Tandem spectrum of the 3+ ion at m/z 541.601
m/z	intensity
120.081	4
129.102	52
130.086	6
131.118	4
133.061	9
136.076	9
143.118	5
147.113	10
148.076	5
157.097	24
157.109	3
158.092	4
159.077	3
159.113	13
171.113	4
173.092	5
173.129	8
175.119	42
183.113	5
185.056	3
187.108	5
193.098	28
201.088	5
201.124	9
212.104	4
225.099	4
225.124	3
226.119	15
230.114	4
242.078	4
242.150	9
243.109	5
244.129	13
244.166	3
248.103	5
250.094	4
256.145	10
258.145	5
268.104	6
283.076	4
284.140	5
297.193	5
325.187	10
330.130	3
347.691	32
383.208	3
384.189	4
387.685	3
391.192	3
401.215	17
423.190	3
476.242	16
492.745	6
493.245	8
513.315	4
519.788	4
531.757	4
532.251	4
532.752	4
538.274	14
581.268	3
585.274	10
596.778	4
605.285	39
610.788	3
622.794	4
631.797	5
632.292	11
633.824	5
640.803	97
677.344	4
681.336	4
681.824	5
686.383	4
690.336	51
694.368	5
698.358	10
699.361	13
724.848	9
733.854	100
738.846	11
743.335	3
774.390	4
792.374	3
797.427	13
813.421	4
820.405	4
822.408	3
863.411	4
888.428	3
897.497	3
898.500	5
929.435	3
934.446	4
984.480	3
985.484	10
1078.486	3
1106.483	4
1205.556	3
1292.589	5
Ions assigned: 733.854: y13(2+), 640.803: y11(2+), 129.102: a1, 690.336: y12(2+), 175.119: y1, 605.285: y10(2+), 347.691: y5(2+), 157.097: b1, 401.215: y3, 476.242: y8(2+), 226.119: b2-18, 538.274: y4, 159.113: int(SV-28), 244.129: b2, 632.292: y11-17(2+), 325.187: b3-18, 724.848: b13(2+), 258.145: int(SVA), 187.108: int(SV), 173.092: int(AE-28), 201.088: int(AE), 143.118: int(VA-28), 681.824: y12-17(2+), 631.797: y11-18(2+), 863.411: y7-17, 158.092: y1-17, 934.446: y8-17, 531.757: y9-18(2+), 532.752: y9-17(2+) isotope, 681.336: y12-18(2+), 384.189: y3-17, 171.113: int(VA), 677.344: y5-17, 532.251: y9-17(2+), 792.374: y6-17, 383.208: y3-18, 1205.556: b11-17, 330.130: int(AEE), 157.109: y1-18
Putative peptide: [Carbamyl]-LSVAEEAADRHPER
Confidence: very high, 99%
Also possible: none close
Formula: C66H107N23O25
Calculated mass: 1621.7808 Da
Protein match: Coiled-coil domain-containing protein 124 (CCDC124, Q96CT7)
Location: 154-167
Species: Homo sapiens
Residues the ladder does not order: A7-D9, P12-E13

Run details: The analysed material came from Homo sapiens. Sample conditions: clinical group: histologically normal; time: adult; material: CD4+ T cells; extract: basic reversed-phase peptide fractionation; method: basic reversed-phase fractionation, LTQ Orbitrap Elite; fraction: 09. MS/MS fragmentation: HCD.